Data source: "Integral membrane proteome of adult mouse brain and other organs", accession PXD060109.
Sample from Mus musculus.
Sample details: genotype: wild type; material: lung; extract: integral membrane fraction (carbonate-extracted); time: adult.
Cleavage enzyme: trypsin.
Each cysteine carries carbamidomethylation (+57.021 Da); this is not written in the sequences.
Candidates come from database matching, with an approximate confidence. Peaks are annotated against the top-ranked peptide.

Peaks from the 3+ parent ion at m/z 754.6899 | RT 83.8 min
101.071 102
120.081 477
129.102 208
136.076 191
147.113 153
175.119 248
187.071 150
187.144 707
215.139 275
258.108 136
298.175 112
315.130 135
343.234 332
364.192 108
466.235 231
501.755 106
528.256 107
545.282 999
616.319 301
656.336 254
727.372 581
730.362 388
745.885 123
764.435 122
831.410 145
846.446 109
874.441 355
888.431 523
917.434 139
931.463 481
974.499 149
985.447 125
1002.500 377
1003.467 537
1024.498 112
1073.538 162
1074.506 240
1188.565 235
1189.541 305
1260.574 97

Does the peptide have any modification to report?
None to report.

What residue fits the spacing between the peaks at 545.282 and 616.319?
The observed gap, 71.037, agrees with the residue mass of alanine (A), 71.037.

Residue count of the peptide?
The peptide is 21 residues long.

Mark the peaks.
* 175.12 = y1
* 545.28 = y4
* 616.32 = y5
* 730.36 = y6
* 831.41 = y7
* 888.43 = y8
* 1003.47 = y9
* 1074.51 = y10
* 656.34 = b5
* 727.37 = b6
* 364.19 = b6²⁺
* 874.44 = b7
* 931.46 = b8
* 466.24 = b8²⁺
* 1002.50 = b9
* 501.76 = b9²⁺
* 1073.54 = b10
* 1188.57 = b11
* 528.26 = y4-NH3
* 985.45 = y9-H2O
* 846.45 = a7
* 974.50 = a9
* 187.07 = internal AD
* 258.11 = internal EQ
* 315.13 = internal GAAD
* 101.07 = imm(Q)
* 120.08 = imm(F)

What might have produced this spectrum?
RLEQEAFGAADADGTNAPSWR
Probability correct: 99%

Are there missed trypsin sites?
No cut occurred after R1, so the count is 1.

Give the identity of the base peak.
m/z 545.282 corresponds to y4, i.e. the last 4 residues (PSWR), charge 1+.

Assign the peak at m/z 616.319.
What appears at m/z 616.319 is y5, namely the last 5 residues (APSWR), charge 1+.